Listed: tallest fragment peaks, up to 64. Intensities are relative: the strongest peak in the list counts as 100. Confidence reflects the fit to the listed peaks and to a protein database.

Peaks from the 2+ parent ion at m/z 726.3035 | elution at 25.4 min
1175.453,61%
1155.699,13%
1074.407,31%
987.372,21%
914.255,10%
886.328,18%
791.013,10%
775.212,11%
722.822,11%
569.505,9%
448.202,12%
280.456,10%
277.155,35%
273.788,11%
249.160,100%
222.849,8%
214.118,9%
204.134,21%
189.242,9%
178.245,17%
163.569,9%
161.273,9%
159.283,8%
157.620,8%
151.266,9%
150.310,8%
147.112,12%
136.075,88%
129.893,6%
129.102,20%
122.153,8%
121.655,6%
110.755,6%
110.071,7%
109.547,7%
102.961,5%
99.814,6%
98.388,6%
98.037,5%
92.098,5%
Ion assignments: 147.112 [y(1) +K], 204.134 [y(2) +G], 448.202 [y(4) +EN[Deamidated]], 886.328 [y(7) +C[Carbamidomethyl]YD], 987.372 [y(8) +T], 1074.407 [y(9) +S], 1175.453 [y(10) +T], 277.155 [b(2) +IY], 129.102 [y(1)-H2O], 249.160 [a(2)], 136.075 [imm Y]
Putative peptide: IYTSTC[Carbamidomethyl]YDEN[Deamidated]GK
Confidence: near certain
Molecular formula: C61H90N14O25S; Monoisotopic mass: 1450.5922 Da; Precursor mass error: +0.2 ppm; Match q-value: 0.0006; Measured neutral mass: 1450.592 Da; Order not shown by the fragments: I1-Y2, C6-D8, E9-N10

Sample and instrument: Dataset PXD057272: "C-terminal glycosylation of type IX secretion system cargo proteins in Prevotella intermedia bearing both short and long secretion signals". The material is from Prevotella intermedia ATCC 25611 = DSM 20706. Recorded for this sample: strain: ATCC 25611; medium: brain-heart infusion and tryptic soy broth with hemin, vitamin K and cysteine; time: 24 h growth. Enzyme: trypsin. Measurements were performed with Orbitrap Fusion Lumos as the instrument.